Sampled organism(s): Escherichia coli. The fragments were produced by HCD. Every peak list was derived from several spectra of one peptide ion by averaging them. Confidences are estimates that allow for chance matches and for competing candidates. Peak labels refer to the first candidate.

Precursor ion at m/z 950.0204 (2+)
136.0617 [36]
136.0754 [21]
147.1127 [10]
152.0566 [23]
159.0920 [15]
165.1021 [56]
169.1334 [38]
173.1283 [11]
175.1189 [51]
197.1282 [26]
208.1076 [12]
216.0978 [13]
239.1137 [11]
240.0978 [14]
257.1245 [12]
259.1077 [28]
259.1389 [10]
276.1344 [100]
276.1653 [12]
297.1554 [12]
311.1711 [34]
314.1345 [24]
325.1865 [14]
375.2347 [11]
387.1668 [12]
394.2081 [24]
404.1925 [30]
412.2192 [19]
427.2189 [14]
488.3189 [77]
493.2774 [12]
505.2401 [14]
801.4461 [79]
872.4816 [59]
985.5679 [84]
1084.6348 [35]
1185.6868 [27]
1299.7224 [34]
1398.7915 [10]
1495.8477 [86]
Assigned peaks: y1 +R at 175.1189 | y2 +T at 276.1653 | y3 +V at 375.2347 | y4 +I at 488.3189 | y7 +PTD at 801.4461 | y8 +A at 872.4816 | y9 +L at 985.5679 | y10 +V at 1084.6348 | y11 +T at 1185.6868 | y12 +N at 1299.7224 | y13 +V at 1398.7915 | y14 +P at 1495.8477 | b2 +FQ at 276.1344 | b3 +Q at 404.1925 | y2-NH3 at 259.1389 | b2-NH3 at 259.1077 | b3-NH3 at 387.1668 | int. PV-CO at 169.1334 | int. PV at 197.1282 | int. NT at 216.0978 | int. QQ at 257.1245 | int. PVN at 311.1711 | int. PTD at 314.1345 | int. QPV at 325.1865 | int. PVNT at 412.2192 | int. PTDI at 427.2189
First choice: FQQPVNTVLAPTDIVTR
Confidence: firm, 99%
Modified residues: none
Elemental formula: C85H139N23O26
Calculated mass: 1898.0262 Da
Matched intensity: 77%
Residues the ladder does not order: F1-Q2, P11-D13